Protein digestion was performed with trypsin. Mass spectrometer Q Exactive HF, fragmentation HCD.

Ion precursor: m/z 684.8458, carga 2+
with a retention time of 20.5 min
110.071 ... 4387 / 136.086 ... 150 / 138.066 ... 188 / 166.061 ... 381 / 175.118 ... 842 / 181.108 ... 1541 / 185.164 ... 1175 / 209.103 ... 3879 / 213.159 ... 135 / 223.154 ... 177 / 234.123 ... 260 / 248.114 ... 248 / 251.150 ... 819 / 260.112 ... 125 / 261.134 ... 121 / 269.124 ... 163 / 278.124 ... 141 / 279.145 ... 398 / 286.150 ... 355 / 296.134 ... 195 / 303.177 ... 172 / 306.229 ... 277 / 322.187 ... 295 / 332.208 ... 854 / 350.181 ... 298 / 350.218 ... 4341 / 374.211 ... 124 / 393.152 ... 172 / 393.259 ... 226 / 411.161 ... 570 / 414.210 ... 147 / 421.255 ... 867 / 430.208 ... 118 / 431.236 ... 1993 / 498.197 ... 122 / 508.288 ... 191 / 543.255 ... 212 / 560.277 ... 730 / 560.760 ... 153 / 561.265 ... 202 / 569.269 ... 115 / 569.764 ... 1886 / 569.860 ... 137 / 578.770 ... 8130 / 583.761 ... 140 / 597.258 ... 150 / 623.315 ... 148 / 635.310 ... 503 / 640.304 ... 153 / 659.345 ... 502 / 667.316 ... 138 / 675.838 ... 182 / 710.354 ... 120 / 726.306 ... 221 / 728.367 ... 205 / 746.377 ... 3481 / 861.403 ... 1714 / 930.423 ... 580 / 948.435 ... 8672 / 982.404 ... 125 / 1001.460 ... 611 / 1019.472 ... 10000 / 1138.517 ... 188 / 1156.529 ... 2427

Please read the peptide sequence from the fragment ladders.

The precursor ion (m/z 684.8458, charge 2+) has a neutral mass of 1367.677 Da.

y series from the C-terminal end, starting value H2O + H+ (19.018):
y1 175.118: +156.100 = R
y2 303.177: +128.059 = Q
y3 374.211: +71.034 = A
y4 431.236: +57.025 = G
y5 560.277: +129.041 = E
y6 659.345: +99.068 = V
y7 746.377: +87.032 = S
y8 861.403: +115.026 = D
y9 948.435: +87.032 = S
y10 1019.472: +71.037 = A
y11 1156.529: +137.057 = H
Difference between MH+ and the last y ion: 212.16 = maybe L/I + V; order not shown

b series (read from the N-terminus; start 1.007, a proton):
b2 213.159: +212.152 = maybe L/I + V; order not shown
b3 350.218: +137.059 = H
b4 421.255: +71.037 = A
b5 508.288: +87.033 = S
b6 623.315: +115.027 = D

So far the sequence reads (212.152 Da)HASDSVEGAQR, with masses in place of the unread parts.

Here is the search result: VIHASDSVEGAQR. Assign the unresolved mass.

212.152 = VI (calculated 212.152)
Peptide mass: 1367.679 Da (calculated).

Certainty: 0.99
Assignments: 110.071 imm H | 175.118 y1 | 181.108 int. HA-CO | 185.164 a2 | 209.103 int. HA | 213.159 b2 | 223.154 int. IH-CO | 251.150 int. IH | 278.124 int. HAS-H2O | 286.150 y2-NH3 | 296.134 int. HAS | 303.177 y2 | 322.187 int. IHA | 332.208 b3-H2O | 350.218 b3 | 374.211 y3 | 393.259 a4 | 411.161 int. HASD | 414.210 y4-NH3 | 421.255 b4 | 431.236 y4 | 508.288 b5 | 543.255 y5-NH3 | 560.277 y5 | 569.764 y11-H2O²⁺ | 578.770 y11²⁺ | 623.315 b6 | 635.310 y12²⁺ | 659.345 y6 | 675.838 parent-H2O²⁺ | 728.367 y7-H2O | 746.377 y7 | 861.403 y8 | 930.423 y9-H2O | 948.435 y9 | 1001.460 y10-H2O | 1019.472 y10 | 1138.517 y11-H2O | 1156.529 y11